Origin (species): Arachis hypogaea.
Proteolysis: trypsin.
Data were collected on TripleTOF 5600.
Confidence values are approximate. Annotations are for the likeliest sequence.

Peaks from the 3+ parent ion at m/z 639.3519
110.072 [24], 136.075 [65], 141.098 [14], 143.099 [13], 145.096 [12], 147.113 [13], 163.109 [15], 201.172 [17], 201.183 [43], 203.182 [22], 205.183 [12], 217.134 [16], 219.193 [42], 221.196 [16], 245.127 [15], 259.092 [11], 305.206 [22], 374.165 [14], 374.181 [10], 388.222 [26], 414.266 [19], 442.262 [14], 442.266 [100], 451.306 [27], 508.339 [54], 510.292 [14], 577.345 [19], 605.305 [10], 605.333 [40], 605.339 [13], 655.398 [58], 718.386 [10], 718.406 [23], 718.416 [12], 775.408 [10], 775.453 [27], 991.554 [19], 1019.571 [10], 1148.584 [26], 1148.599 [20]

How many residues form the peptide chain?
It has 11 residues.

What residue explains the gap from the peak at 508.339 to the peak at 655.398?
Gap: 147.059 | Match: phenylalanine (F) | Residue mass: 147.068

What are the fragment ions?
m/z 451.306: y1
m/z 508.339: y2
m/z 655.398: y3
m/z 442.266: b1
m/z 605.333: b2
m/z 718.416: b3
m/z 775.453: b4
m/z 388.222: b4^2
m/z 1019.571: b6
m/z 510.292: b6^2
m/z 1148.599: b7
m/z 414.266: a1
m/z 577.345: a2
m/z 991.554: a6
m/z 217.134: internal PF-CO
m/z 245.127: internal PF
m/z 374.165: internal PFE
m/z 110.072: imm(H)
m/z 136.075: imm(Y)
m/z 305.206: whole tag

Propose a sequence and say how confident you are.
(itraq8)-HYLGPFELFGK(itraq8) (confident, 99%)

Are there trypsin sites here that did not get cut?
Missed sites: 0.

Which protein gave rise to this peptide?
PRISE-like Rossmann-fold domain-containing protein (Ahy_A06g030885, A0A445CXQ8), residues 223 to 233; it is shared, with other genes numbering 2.

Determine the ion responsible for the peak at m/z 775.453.
What appears at m/z 775.453 is b4, namely the first 4 residues (HYLG), charge 1+.